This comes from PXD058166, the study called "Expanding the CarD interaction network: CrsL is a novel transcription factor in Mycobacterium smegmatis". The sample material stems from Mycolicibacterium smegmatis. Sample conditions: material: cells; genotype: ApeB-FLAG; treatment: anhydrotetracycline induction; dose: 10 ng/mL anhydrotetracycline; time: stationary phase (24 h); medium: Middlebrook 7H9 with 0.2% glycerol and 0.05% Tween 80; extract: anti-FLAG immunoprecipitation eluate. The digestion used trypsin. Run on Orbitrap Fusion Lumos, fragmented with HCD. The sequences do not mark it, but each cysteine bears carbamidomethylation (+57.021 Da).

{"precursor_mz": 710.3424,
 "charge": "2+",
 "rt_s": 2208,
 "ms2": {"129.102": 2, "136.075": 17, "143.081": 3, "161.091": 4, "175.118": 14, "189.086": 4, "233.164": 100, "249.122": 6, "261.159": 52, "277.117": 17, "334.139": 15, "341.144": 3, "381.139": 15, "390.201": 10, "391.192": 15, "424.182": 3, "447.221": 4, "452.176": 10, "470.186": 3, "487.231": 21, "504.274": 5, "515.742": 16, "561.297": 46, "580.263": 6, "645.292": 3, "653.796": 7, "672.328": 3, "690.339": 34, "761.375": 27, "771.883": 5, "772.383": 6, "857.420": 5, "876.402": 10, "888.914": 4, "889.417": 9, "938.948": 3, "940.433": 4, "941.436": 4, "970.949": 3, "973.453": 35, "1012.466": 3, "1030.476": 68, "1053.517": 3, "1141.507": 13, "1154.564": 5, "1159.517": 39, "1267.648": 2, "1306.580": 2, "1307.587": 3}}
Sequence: IFEGPDAEGLTDR, 0.99
Precursor mass error: +1.7 ppm
Explained intensity: 83%
Cleavages seen: 11 of 12
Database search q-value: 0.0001
From protein: Carboxymuconolactone decarboxylase (MSMEI_0884, I7G4D8)
Taxon: Mycolicibacterium smegmatis
Residues whose order the peaks leave open: T11-D12
Annotation: y1 (175.12), y3 (391.19), y4 (504.27), y5 (561.30), y6 (690.34), y7 (761.38), y8 (876.40), y9 (973.45), y9²⁺ (487.23), y10 (1030.48), y10²⁺ (515.74), y11 (1159.52), y11²⁺ (580.26), y12 (1306.58), y12²⁺ (653.80), b2 (261.16), b3 (390.20), b4 (447.22), y6-H2O (672.33), y10-H2O (1012.47), y11-H2O (1141.51), a2 (233.16), internal FE-CO (249.12), internal FE (277.12), internal FEG (334.14), internal GPDA (341.14), internal PDAEG (470.19), y12 isotope (1307.59)